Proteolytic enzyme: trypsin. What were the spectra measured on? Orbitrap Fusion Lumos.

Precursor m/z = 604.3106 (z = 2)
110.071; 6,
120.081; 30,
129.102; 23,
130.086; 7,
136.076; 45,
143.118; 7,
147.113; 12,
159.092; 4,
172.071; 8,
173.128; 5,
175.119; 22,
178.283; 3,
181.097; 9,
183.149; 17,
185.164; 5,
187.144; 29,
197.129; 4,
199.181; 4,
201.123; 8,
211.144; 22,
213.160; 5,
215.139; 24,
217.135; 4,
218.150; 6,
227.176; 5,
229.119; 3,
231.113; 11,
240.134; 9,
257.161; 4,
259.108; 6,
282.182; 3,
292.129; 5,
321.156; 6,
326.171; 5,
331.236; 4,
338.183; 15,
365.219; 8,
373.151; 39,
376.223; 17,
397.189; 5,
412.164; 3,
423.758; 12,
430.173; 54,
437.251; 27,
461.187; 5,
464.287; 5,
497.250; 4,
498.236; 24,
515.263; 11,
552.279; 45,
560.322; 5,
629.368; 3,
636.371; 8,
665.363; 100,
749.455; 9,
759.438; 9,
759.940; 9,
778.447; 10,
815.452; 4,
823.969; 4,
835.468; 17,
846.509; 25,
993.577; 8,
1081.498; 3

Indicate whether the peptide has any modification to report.
Yes (cyclisation to pyroglutamate on the N-terminus).

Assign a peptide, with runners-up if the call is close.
{"(pyro)-QFNGIIDVYR": 0.99}

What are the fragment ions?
{"y5": 665.363, "b4": 430.173, "y4": 552.279, "immonium Y": 136.076, "b3": 373.151, "immonium F": 120.081, "y3": 437.251, "y1": 175.119, "y7": 835.468, "y2": 338.183, "a2": 231.113, "y6": 778.447, "NG internal": 172.071, "ID-CO internal": 201.123, "b2": 259.108, "y2-NH3": 321.156, "II internal": 227.176, "II-CO internal": 199.181, "b4-H2O": 412.164, "ID internal": 229.119}

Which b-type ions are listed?
b2, b3 and b4.

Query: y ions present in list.
y1, y2, y3, y4, y5, y6 and y7.